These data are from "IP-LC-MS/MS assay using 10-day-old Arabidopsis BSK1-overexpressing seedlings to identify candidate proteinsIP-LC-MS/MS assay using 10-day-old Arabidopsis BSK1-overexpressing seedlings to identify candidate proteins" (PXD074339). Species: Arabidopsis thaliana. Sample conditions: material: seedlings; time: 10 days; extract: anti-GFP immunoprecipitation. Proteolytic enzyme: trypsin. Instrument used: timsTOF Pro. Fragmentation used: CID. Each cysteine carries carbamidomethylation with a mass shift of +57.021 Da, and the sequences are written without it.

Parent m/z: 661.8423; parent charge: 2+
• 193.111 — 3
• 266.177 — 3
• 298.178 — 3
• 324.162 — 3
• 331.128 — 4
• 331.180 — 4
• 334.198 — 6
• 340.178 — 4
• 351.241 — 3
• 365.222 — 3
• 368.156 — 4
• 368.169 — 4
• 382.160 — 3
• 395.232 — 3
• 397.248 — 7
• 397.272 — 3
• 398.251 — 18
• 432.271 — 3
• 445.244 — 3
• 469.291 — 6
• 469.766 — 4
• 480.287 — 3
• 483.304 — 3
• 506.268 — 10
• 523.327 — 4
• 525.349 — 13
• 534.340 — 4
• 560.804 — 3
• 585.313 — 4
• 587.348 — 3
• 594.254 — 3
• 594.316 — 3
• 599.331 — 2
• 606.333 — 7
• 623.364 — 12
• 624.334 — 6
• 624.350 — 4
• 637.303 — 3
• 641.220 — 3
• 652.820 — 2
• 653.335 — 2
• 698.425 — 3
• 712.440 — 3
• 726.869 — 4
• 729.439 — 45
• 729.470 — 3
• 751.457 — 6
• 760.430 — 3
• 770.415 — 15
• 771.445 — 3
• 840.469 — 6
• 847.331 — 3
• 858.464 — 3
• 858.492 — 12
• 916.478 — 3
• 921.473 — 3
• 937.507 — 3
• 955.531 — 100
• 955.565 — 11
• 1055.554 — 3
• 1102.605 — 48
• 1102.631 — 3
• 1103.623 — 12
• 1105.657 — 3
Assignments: 432.271 [y3 +VKW], 729.439 [y6 +PVT], 365.222 [y6++], 858.464 [y7 +E], 955.531 [y8 +P], 1102.605 [y9 +F], 368.156 [b3 +GYF], 594.254 [b5 +PE], 840.469 [y7-H2O], 937.507 [y8-H2O], 624.334 [y10-H2O++], 653.335 [precursor-NH3++], 298.178 [PVT internal], 397.248 [PVTV internal]
Proposed sequence: GYFPEPVTVKW [low, 55%]
Observed mass: 1321.670 Da